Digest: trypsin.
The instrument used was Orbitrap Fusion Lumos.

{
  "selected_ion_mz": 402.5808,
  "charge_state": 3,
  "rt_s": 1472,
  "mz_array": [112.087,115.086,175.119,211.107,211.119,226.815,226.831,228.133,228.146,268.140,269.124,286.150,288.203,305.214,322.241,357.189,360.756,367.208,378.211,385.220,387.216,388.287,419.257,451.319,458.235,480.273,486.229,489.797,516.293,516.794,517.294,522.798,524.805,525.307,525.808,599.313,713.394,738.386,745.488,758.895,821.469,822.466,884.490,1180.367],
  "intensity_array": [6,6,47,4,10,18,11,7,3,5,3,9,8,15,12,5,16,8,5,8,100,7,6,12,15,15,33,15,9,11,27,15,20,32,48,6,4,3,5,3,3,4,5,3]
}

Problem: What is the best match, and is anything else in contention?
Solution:
1. AREELRK(+304.21)	0.95

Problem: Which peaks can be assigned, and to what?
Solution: 112.087 [immonium R-NH3], 211.119 [b2-NH3], 228.146 [b2], 305.214 [cleaved tag], 357.189 [b3], 360.756 [y3++], 378.211 [b6++], 451.319 [y1], 458.235 [a4], 486.229 [b4], 489.797 [y5++], 599.313 [b5], 738.386 [b6-NH3]

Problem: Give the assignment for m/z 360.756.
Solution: m/z 360.756 = y3++; the last 3 residues (LRK), charge 2+.

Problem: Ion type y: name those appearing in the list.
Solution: y1, y3 and y5.

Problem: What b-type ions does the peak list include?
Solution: b2, b3, b4, b5 and b6.